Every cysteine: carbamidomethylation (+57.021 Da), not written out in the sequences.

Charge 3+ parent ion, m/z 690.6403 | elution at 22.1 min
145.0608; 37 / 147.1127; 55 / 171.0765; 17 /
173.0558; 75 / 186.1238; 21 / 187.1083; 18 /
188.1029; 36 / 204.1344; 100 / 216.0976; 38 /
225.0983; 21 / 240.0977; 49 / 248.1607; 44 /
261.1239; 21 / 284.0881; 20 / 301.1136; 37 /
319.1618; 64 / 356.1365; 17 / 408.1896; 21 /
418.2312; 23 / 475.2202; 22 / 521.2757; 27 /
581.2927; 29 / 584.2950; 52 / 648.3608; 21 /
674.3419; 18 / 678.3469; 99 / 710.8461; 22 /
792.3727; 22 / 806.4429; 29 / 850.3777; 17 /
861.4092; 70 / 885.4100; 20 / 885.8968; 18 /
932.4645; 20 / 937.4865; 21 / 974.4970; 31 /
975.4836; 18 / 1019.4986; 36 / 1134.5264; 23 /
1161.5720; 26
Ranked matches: {"(+43.01)-EQADYCVSHMKPYVDGK": 0.99}
Modifications: carbamylation on the N-terminus | Formula: C88H132N24O30S2 | Intensity explained: 59% | Bond coverage: 13 of 16 | Protein: Spectrin alpha chain, non-erythrocytic 1 (SPTAN1, Q13813) | Protein positions: 2436-2452 | Residues whose order the peaks leave open: A3-D4, C6-V7, S8-H9
Interpreted peaks:
145.0608; 37 (a1) / 147.1127; 55 (y1) / 171.0765; 17 (unassigned) /
173.0558; 75 (b1) / 186.1238; 21 (y2-H2O) / 187.1083; 18 (y2-NH3) /
188.1029; 36 (unassigned) / 204.1344; 100 (y2) / 216.0976; 38 (unassigned) /
225.0983; 21 (internal-SH) / 240.0977; 49 (unassigned) / 248.1607; 44 (unassigned) /
261.1239; 21 (internal-PY) / 284.0881; 20 (b2-NH3) / 301.1136; 37 (b2) /
319.1618; 64 (y3) / 356.1365; 17 (internal-SHM) / 408.1896; 21 (unassigned) /
418.2312; 23 (y4) / 475.2202; 22 (internal-PYVD) / 521.2757; 27 (unassigned) /
581.2927; 29 (y5) / 584.2950; 52 (unassigned) / 648.3608; 21 (unassigned) /
674.3419; 18 (unassigned) / 678.3469; 99 (y6) / 710.8461; 22 (y12^2) /
792.3727; 22 (y13^2) / 806.4429; 29 (y7) / 850.3777; 17 (unassigned) /
861.4092; 70 (unassigned) / 885.4100; 20 (y15^2) / 885.8968; 18 (unassigned) /
932.4645; 20 (unassigned) / 937.4865; 21 (y8) / 974.4970; 31 (unassigned) /
975.4836; 18 (unassigned) / 1019.4986; 36 (unassigned) / 1134.5264; 23 (unassigned) /
1161.5720; 26 (y10)

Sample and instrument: Sampled organism(s): Homo sapiens. Sample details: material: lung tissue; clinical group: lung squamous cell carcinoma tumor; method: label-free LC-MS/MS, Q Exactive, basic reversed-phase fractionation; fraction: bRPLC fraction 09. Digest: trypsin. The method of fragmentation was HCD.